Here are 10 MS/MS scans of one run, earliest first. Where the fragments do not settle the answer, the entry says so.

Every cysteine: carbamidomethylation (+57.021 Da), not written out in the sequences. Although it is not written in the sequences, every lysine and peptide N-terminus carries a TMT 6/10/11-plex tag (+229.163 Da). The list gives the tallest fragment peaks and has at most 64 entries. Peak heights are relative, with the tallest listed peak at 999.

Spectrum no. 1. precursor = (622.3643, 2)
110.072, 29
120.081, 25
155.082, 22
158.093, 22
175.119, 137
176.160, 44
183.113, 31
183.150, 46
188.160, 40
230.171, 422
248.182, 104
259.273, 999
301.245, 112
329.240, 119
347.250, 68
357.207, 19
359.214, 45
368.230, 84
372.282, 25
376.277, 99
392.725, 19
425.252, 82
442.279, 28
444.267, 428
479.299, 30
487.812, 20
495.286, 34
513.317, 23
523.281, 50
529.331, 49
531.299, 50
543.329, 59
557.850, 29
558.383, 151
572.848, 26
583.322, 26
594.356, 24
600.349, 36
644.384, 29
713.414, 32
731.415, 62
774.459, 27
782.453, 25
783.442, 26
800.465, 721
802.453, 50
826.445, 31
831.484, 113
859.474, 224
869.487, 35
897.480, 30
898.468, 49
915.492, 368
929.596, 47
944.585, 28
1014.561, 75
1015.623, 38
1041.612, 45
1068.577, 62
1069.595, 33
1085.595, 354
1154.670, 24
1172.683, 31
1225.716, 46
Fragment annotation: y1 +R 175.119 | y4 +GPI 442.279 | y5 +A 513.317 | y6 +S 600.349 | y8 +SI 800.465 | y9 +N[Deamidated] 915.492 | b1 +V 329.240 | b2 +N[Deamidated] 444.267 | b3 +S 531.299 | b4 +I 644.384 | b5 +S 731.415 | b6 +A 802.453 | b7 +G 859.474 | y1-NH3 158.093 | y3-NH3 368.230 | y4-NH3 425.252 | y6-NH3 583.322 | y8-H2O 782.453 | y8-NH3 783.442 | y9-H2O 897.480 | y9-NH3 898.468 | a1 301.245 | a6 774.459 | a7 831.484 | GP internal 155.082 | intact tag 230.171
Best candidate: VN[Deamidated]SISAGPIR, 99%
Mods: deamidation on N2; Elemental formula: C51[13C]4H95N14[15N]O17; Monoisotopic mass: 1242.7135 Da; Precursor mass error: +0.4 ppm; Organism: Bacillus subtilis

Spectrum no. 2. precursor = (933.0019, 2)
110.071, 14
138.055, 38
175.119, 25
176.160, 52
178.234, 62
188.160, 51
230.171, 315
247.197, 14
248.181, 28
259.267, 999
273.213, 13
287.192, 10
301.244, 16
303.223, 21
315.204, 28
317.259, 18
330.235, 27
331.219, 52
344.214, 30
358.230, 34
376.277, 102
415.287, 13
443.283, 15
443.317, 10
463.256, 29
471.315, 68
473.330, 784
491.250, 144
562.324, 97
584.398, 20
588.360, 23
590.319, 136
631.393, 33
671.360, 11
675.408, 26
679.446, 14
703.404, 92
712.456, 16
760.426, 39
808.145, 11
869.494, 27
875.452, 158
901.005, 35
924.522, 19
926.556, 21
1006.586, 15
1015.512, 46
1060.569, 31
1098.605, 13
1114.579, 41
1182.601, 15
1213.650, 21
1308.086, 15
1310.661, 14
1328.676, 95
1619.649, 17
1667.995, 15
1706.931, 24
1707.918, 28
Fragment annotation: y1 +K 376.277 | y2 +P 473.330 | y3 +D 588.360 | b1 +T 331.219 | b2 +C 491.250 | b3 +V 590.319 | b4 +I 703.404 | b5 +G 760.426 | b6 +N[Deamidated] 875.452 | y7-CH4SO 926.556 | y9-CH4SO 1098.605 | b8-CH4SO 1015.512 | b9-CH4SO 1114.579 | b10-CH4SO 1213.650 | b11-CH4SO 1328.676 | a1 303.223 | a2 463.256 | a3 562.324 | a4 675.408 | parent-CH4SO^2 901.005 | intact tag 230.171
Best candidate: TCVIGN[Deamidated]GM[Oxidation]VVDPK, 90%
Mods: deamidation on N6 and oxidation on M8; Elemental formula: C74[13C]8H139N17[15N]2O25S2; Monoisotopic mass: 1863.9840 Da; Precursor mass error: +2.8 ppm; Organism: Bacillus subtilis

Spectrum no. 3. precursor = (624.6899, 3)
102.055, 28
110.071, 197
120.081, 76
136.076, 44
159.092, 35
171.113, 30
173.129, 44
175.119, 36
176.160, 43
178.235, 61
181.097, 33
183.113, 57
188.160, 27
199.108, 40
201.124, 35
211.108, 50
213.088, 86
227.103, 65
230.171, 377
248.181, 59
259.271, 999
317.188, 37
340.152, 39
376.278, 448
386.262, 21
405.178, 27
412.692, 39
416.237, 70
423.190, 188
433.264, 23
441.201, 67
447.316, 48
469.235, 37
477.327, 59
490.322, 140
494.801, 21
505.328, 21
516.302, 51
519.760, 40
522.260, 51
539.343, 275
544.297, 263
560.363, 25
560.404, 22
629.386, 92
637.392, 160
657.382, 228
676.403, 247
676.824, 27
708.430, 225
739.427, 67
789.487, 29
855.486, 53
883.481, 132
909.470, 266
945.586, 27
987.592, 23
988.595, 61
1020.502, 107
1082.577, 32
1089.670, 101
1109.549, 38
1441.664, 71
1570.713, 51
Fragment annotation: y1 +K 376.278 | y2 +Y 539.343 | y3 +H 676.403 | y4 +L 789.487 | y6 +PT 987.592 | b2 +GE 416.237 | b3 +Q 544.297 | b4 +L 657.382 | b6 +PE 883.481 | a3 516.302 | a4 629.386 | a6 855.486 | Imm-E 102.055 | Imm-H 110.071 | Imm-Y 136.076 | intact tag 230.171 | y6 isotope 988.595
Best candidate: GEQLPEPTLHYK as its M+2 isotope, 99%
Mods: only the fixed ones; Elemental formula: C80[13C]8H138N18[15N]2O24; Monoisotopic mass: 1869.0402 Da; Organism: Bacillus subtilis

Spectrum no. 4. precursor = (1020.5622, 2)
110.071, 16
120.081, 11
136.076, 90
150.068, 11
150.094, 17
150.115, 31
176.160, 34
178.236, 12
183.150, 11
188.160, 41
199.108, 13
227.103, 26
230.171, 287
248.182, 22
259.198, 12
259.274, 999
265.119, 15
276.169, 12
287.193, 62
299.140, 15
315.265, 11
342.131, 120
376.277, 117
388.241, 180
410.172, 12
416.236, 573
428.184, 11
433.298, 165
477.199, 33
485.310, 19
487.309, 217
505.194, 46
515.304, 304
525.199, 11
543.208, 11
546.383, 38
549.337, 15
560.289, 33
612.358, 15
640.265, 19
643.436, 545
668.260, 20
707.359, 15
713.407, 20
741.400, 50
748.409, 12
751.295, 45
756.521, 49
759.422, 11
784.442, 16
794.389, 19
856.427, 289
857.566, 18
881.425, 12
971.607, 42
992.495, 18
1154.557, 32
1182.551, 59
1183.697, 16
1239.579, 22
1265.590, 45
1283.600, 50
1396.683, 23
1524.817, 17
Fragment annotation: y1 +K 376.277 | y2 +G 433.298 | y3 +L 546.383 | y4 +P 643.436 | y5 +I 756.521 | y6 +T 857.566 | y8 +YY 1183.697 | y11 +PED 1524.817 | b1 +G 287.193 | b2 +E 416.236 | b3 +V 515.304 | b4 +P 612.358 | b5 +E 741.400 | b6 +D 856.427 | b8 +YY 1182.551 | b9 +T 1283.600 | b10 +I 1396.683 | b9-H2O 1265.590 | a1 259.198 | a2 388.241 | a3 487.309 | a5 713.407 | a8 1154.557 | PE-CO internal 199.108 | PE internal 227.103 | YT internal 265.119 | PED internal 342.131 | YYT-H2O internal 410.172 | YYT internal 428.184 | PEDY internal 505.194 | DYYT internal 543.208 | PEDYY internal 668.260 | Imm-Y 136.076 | intact tag 230.171
Best candidate: GEVPEDYYTIPLGK as its M+1 isotope, 99%
Mods: only the fixed ones; Elemental formula: C89[13C]8H149N17[15N]2O28; Monoisotopic mass: 2038.1029 Da; Organism: Bacillus subtilis

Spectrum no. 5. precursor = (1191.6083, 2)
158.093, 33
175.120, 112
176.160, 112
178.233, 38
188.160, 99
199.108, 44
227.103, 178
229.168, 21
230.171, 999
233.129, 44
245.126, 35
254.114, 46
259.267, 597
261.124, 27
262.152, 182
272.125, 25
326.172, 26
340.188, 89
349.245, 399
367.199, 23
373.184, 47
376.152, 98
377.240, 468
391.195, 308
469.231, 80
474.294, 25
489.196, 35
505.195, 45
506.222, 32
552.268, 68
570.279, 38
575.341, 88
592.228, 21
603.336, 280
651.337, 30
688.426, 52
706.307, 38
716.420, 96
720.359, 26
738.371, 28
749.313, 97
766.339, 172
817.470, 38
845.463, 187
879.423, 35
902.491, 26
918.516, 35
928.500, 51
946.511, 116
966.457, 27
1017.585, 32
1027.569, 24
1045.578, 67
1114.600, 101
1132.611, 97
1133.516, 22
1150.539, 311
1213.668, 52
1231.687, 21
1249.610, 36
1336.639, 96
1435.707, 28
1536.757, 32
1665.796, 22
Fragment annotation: y1 +R 175.120 | y2 +S 262.152 | y3 +E 391.195 | y4 +D 506.222 | y6 +PY 766.339 | y7 +L 879.423 | y8 +S 966.457 | y10 +PS 1150.539 | y11 +V 1249.610 | y12 +S 1336.639 | y13 +V 1435.707 | y14 +T 1536.757 | y15 +E 1665.796 | b1 +F 377.240 | b2 +P 474.294 | b3 +E 603.336 | b4 +I 716.420 | b5 +E 845.463 | b6 +T 946.511 | b7 +V 1045.578 | b8 +S 1132.611 | b9 +V 1231.687 | y1-NH3 158.093 | y2-NH3 245.126 | y3-H2O 373.184 | y4-NH3 489.196 | y6-NH3 749.313 | y10-NH3 1133.516 | b6-H2O 928.500 | b7-H2O 1027.569 | b8-H2O 1114.600 | b9-H2O 1213.668 | a1 349.245 | a3 575.341 | a4 688.426 | a5 817.470 | a6 918.516 | a7 1017.585 | PE-CO internal 199.108 | PE internal 227.103 | PY-CO internal 233.129 | PSS-H2O internal 254.114 | PY internal 261.124 | PSS internal 272.125 | PEI internal 340.188 | PYD internal 376.152 | PEIE internal 469.231 | PYDE internal 505.195 | PEIET internal 570.279 | PYDES internal 592.228 | intact tag 230.171
Best candidate: FPEIETVSVPSSLPYDESR as its M+1 isotope, 99%
Mods: only the fixed ones; Elemental formula: C104[13C]4H166N23[15N]O36; Monoisotopic mass: 2380.2001 Da; Organism: Bacillus subtilis

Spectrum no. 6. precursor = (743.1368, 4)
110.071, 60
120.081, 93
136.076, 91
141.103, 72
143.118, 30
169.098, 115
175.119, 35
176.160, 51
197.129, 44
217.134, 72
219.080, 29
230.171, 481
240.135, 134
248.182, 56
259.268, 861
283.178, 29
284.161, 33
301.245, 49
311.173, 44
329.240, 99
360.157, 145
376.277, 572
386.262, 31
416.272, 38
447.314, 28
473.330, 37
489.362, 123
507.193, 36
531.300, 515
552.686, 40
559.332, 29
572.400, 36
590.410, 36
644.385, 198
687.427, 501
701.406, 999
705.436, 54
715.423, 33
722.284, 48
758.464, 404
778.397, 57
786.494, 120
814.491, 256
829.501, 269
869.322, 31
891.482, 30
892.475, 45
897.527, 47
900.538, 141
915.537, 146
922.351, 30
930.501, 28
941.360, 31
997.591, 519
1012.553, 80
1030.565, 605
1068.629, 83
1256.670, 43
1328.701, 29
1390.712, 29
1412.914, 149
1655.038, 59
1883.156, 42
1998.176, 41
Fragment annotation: y1 +K 376.277 | y2 +I 489.362 | y3 +T 590.410 | y4 +D 705.436 | b1 +V 329.240 | b2 +S 416.272 | b3 +D 531.300 | b4 +L 644.385 | b5 +G 701.406 | b6 +I 814.491 | b7 +T 915.537 | b8 +D 1030.565 | y3-H2O 572.400 | y4-H2O 687.427 | y5-H2O 758.464 | y6-H2O 829.501 | y7-H2O 900.538 | y8-H2O 997.591 | y9-H2O 1068.629 | b7-H2O 897.527 | b8-H2O 1012.553 | b10-H2O 1256.670 | a1 301.245 | a6 786.494 | AP-CO internal 141.103 | AP internal 169.098 | AM[Oxidation] internal 219.080 | APA internal 240.135 | APAA internal 311.173 | DPF internal 360.157 | Imm-F 120.081 | intact tag 230.171
Best candidate: VSDLGITDPFDMGSAM[Oxidation]APAAADTIK as its M+1 isotope, 55%; VSDLGITDPFDM[Oxidation]GSAMAPAAADTIK as its M+1 isotope, 45%
The peaks do not settle the modification site.
Organism: Bacillus subtilis

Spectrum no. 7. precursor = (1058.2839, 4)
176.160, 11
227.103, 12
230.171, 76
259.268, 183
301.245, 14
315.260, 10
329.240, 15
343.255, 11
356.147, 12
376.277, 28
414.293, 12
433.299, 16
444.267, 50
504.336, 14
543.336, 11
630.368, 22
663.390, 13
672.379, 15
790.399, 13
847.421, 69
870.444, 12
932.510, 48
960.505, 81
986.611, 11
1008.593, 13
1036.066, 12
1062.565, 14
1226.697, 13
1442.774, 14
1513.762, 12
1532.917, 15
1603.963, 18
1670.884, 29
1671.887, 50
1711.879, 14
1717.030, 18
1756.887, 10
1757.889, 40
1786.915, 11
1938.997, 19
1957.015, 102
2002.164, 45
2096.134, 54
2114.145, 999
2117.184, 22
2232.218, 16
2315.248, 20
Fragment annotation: y1 +K 376.277 | y2 +G 433.299 | y3 +A 504.336 | y9 1062.565 | y11 +LK 1532.917 | y13 +LA 1717.030 | y16 +GEV 2002.164 | y17 +N[Deamidated] 2117.184 | y18 +D 2232.218 | b1 +L 343.255 | b2 +A 414.293 | b4 +TD 630.368 | b5 +C 790.399 | b6 +G 847.421 | b7 +I 960.505 | y19-CH4SO 2315.248 | a1 315.260 | a7 932.510 | intact tag 230.171
Best candidate: LATDCGIPEENCFIM[Oxidation]DN[Deamidated]GEVLALKGDEASVAGK as its M+2 isotope, 90%
Mods: oxidation on M15 and deamidation on N17; Elemental formula: C172[13C]12H298N41[15N]3O62S3; Monoisotopic mass: 4227.0994 Da; Organism: Bacillus subtilis

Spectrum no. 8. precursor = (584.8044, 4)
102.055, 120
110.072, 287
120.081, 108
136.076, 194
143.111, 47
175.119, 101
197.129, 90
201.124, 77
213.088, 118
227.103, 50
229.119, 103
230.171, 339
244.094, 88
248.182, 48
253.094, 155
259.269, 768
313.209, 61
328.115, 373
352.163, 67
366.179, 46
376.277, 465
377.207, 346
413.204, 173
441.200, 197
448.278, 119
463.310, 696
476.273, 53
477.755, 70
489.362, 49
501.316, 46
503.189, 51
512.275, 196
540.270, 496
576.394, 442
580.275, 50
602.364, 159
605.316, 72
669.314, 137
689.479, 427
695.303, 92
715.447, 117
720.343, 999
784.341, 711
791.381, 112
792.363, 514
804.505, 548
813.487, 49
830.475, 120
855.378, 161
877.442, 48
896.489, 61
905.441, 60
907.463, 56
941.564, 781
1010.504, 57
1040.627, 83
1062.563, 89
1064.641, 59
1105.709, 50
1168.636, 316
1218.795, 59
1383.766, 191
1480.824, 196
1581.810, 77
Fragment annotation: y1 +K 376.277 | y2 +S 463.310 | y3 +L 576.394 | y4 +L 689.479 | y5 +D 804.505 | y6 +H 941.564 | y7 +V 1040.627 | y10 +DDI 1383.766 | y11 +P 1480.824 | b1 +M[Oxidation] 377.207 | b2 +Y 540.270 | b3 +E 669.314 | b4 +D 784.341 | b5 +A 855.378 | b2-CH4SO 476.273 | b3-CH4SO 605.316 | b4-CH4SO 720.343 | b5-CH4SO 791.381 | a2 512.275 | LS internal 201.124 | PD internal 213.088 | DI internal 229.119 | HD internal 253.094 | PDD internal 328.115 | VHD internal 352.163 | HDL internal 366.179 | PDDI internal 441.200 | Imm-E 102.055 | Imm-H 110.072 | Imm-Y 136.076 | intact tag 230.171
Best candidate: M[Oxidation]YEDAPDDIVHDLLSK as its M+1 isotope, 99%
Mods: oxidation on M1; Elemental formula: C97[13C]8H165N21[15N]2O34S; Monoisotopic mass: 2334.1819 Da; Organism: Bacillus subtilis

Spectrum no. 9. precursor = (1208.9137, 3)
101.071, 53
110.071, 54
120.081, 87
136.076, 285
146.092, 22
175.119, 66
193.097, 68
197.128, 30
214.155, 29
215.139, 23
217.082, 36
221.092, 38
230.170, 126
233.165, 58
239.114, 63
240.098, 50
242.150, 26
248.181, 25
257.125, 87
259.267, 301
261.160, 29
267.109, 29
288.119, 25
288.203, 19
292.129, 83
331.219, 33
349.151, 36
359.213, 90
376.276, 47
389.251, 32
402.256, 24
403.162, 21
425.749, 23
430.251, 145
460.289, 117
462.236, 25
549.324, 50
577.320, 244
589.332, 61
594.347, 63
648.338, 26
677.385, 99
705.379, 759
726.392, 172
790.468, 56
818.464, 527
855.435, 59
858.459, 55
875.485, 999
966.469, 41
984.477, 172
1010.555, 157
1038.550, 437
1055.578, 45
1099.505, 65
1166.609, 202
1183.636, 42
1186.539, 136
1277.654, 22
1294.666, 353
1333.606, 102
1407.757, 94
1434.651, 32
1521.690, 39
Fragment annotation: y1 +R 175.119 | y2 +L 288.203 | y3 +T 389.251 | y4 +A 460.289 | y5 +E 589.332 | y6 +H 726.392 | y7 +E 855.435 | y8 +E 984.477 | y9 +D 1099.505 | y10 +S 1186.539 | y11 +F 1333.606 | y12 +T 1434.651 | y13 +S 1521.690 | b1 +E 359.213 | b2 +A 430.251 | b3 +F 577.320 | b4 +Q 705.379 | b5 +L 818.464 | b6 +G 875.485 | b7 +Y 1038.550 | b8 +Q 1166.609 | b9 +Q 1294.666 | b10 +I 1407.757 | y8-H2O 966.469 | b6-NH3 858.459 | a1 331.219 | a2 402.256 | a3 549.324 | a4 677.385 | a5 790.468 | a7 1010.555 | GY-CO internal 193.097 | IT-H2O internal 197.128 | QL-CO internal 214.155 | IT internal 215.139 | TD internal 217.082 | GY internal 221.092 | IF-CO internal 233.165 | EH-CO internal 239.114 | QL internal 242.150 | QQ internal 257.125 | IF internal 261.160 | EH internal 267.109 | TDA internal 288.119 | YQ internal 292.129 | GYQ internal 349.151 | QLGY internal 462.236 | Imm-Q 101.071 | Imm-H 110.071 | Imm-F 120.081 | Imm-Y 136.076 | intact tag 230.170
Best candidate: EAFQLGYQQIFITDAM[Oxidation]STFSDEEHEATLR as its M+2 isotope, 99%
Mods: oxidation on M16; Elemental formula: C157[13C]4H241N38[15N]O54S; Monoisotopic mass: 3621.7136 Da; Organism: Bacillus subtilis

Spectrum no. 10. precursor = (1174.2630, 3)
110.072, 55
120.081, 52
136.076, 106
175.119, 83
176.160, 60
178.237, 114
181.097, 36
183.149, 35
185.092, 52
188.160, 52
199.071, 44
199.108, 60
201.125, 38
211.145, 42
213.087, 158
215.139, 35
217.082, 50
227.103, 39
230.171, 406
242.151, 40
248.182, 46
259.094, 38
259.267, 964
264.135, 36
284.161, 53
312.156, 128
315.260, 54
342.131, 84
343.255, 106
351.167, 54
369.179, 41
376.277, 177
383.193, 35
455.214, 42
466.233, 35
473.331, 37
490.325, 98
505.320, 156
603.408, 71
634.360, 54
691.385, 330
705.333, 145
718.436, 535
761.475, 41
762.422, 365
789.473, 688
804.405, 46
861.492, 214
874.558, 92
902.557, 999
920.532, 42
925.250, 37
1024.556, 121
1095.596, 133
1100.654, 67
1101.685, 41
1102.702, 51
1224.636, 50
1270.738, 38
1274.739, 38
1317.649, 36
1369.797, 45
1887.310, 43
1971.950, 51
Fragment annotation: y2 +KE 505.320 | y3 +E 634.360 | y4 +G 691.385 | y5 +A 762.422 | y6 +V 861.492 | y7 +Y 1024.556 | y8 +A 1095.596 | y9 +E 1224.636 | b1 +L 343.255 | b2 +F 490.325 | b3 +L 603.408 | b4 +D 718.436 | b5 +A 789.473 | b6 +L 902.557 | b8 +PT 1100.654 | b10-H2O 1270.738 | b11-H2O 1369.797 | a1 315.260 | a5 761.475 | a6 874.558 | PT-H2O internal 181.097 | LP-CO internal 183.149 | SE-H2O internal 199.071 | PT internal 199.108 | LP internal 211.145 | SE internal 217.082 | Imm-F 120.081 | Imm-Y 136.076 | intact tag 230.171
Best candidate: LFLDALPTTSVSEM[Oxidation]TDSELEAYVAGEKE as its M+1 isotope, 99%
Mods: oxidation on M14; Elemental formula: C149[13C]8H249N31[15N]2O55S; Monoisotopic mass: 3518.7632 Da; Organism: Bacillus subtilis

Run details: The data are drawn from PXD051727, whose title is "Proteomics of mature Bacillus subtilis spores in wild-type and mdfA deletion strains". Source species: Bacillus subtilis PY79. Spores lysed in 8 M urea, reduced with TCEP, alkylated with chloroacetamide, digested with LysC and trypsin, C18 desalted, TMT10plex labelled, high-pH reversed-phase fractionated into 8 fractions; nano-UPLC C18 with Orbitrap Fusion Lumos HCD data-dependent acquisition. Sample conditions: strain: PY79; material: mature spores; extract: high pH reversed-phase peptide fraction; fraction: 3. Enzyme used for proteolysis: trypsin.